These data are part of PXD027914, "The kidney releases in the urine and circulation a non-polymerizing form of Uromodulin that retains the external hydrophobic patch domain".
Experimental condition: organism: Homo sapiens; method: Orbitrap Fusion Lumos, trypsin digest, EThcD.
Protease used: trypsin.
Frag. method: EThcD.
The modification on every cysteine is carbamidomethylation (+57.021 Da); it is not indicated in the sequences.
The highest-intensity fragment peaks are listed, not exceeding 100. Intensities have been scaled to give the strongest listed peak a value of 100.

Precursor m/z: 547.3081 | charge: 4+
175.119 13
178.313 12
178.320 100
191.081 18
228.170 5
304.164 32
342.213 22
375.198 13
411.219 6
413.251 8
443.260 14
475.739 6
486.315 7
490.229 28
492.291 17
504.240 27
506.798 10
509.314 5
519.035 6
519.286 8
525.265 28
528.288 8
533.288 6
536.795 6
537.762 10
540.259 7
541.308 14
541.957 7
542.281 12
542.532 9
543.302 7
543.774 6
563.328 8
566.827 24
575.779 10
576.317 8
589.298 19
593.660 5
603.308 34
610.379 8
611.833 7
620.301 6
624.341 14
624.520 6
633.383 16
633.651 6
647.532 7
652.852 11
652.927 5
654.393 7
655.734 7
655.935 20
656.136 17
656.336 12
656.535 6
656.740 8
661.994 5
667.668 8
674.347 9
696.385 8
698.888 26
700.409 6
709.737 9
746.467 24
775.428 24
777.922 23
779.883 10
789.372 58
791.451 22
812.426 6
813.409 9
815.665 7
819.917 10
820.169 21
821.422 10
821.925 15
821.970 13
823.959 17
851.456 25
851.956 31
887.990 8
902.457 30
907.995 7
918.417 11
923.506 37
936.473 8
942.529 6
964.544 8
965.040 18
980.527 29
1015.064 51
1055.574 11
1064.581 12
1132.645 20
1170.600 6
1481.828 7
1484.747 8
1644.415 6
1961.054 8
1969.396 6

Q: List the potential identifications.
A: IPNAQLHIIDDGHLFLITR - near certain

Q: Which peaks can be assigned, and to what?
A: 175.12 -> y1, 228.17 -> c2, 342.21 -> c3, 413.25 -> c4, 486.32 -> z4, 492.29 -> b9-NH3++, 509.31 -> c9++, 519.04 -> y18++++, 519.29 -> y18++++ isotope, 528.29 -> z9++, 541.31 -> c5, 566.83 -> c10++, 624.34 -> c11++, 633.38 -> z5, 652.85 -> c12++, 654.39 -> c6, 698.89 -> z12++, 746.47 -> z6, 775.43 -> y13++, 777.92 -> c14++, 791.45 -> c7, 823.96 -> z14++, 851.46 -> c15++, 851.96 -> c15++ isotope, 887.99 -> z15++, 908.00 -> c16++, 923.51 -> z16++, 964.54 -> c17++, 980.53 -> z17++, 1015.06 -> c18++, 1055.57 -> z9, 1132.65 -> c10, 1170.60 -> z10, 1961.05 -> z17+H